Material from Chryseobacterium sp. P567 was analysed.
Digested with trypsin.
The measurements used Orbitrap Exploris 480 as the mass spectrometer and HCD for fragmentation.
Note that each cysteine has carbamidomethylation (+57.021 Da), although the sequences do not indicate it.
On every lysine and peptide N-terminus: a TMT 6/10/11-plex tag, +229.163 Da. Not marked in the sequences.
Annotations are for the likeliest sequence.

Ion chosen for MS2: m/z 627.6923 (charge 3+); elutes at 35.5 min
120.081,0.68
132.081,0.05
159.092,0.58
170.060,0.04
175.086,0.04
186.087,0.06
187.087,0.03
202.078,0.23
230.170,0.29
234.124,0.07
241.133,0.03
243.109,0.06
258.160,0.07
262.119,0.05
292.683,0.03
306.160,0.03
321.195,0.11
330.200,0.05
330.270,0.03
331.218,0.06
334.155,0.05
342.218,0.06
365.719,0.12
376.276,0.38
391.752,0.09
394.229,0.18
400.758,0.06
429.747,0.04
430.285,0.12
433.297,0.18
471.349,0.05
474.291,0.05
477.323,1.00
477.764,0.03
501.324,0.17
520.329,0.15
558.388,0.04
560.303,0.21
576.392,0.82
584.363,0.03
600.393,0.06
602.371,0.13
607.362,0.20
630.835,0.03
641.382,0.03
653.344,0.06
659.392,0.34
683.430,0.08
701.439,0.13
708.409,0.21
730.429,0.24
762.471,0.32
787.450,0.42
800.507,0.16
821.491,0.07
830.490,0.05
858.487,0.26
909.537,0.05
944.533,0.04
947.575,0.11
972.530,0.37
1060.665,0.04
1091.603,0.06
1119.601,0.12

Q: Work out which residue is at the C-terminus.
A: That is lysine (K).

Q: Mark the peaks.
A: [(376.276, "y1+"), (477.323, "y2+"), (576.392, "y3+"), (762.471, "y4+"), (909.537, "y5+"), (331.218, "b1+"), (430.285, "b2+"), (501.324, "b3+"), (602.371, "b4+"), (659.392, "b5+"), (730.429, "b6+"), (787.450, "b7+"), (858.487, "b8+"), (972.530, "b9+"), (1119.601, "b10+"), (584.363, "b4-H2O+"), (641.382, "b5-H2O+"), (830.490, "a8+"), (944.533, "a9+"), (1091.603, "a10+"), (186.087, "internal AN"), (234.124, "internal NF-CO"), (243.109, "internal GAN"), (262.119, "internal NF"), (306.160, "internal FW-CO"), (334.155, "internal FW"), (120.081, "imm(F)"), (159.092, "imm(W)"), (230.170, "intact tag")]

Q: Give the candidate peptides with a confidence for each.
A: TVATGAGANFWVTK - confident

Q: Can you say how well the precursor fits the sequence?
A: Calc. m/z 627.6927, error -0.6 ppm.

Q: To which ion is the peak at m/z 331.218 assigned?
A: Assignment for m/z 331.218: b1+, i.e. the first residue (T), charge 1+.